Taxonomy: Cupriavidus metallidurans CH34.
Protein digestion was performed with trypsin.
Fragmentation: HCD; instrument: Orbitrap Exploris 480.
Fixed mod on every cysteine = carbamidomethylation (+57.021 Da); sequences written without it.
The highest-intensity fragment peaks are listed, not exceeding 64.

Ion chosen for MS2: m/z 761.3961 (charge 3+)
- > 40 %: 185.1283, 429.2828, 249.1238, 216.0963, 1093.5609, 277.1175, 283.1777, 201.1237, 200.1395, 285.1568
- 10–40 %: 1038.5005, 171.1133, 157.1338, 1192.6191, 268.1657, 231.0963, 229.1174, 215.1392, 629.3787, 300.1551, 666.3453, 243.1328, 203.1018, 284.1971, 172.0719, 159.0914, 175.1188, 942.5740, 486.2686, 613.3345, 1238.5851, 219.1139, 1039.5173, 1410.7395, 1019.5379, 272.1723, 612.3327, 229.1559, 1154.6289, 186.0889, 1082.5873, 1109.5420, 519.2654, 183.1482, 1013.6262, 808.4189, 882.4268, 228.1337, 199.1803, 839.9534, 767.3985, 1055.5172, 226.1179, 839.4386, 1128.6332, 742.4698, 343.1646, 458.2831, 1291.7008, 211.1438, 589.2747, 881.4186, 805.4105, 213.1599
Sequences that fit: {"FETNIPGIFAVGDIN[+0.9840]TYPGKK": "leaning"}
Matched peaks:
429.2828: y4
249.1238: a2
1093.5609: y10
277.1175: b2
283.1777: int. PGK
1192.6191: y11
268.1657: int. IPG
486.2686: int. PGIFA
1410.7395: y13
1019.5379: b9
808.4189: y7
228.1337: int. AVG
839.4386: y16(2+)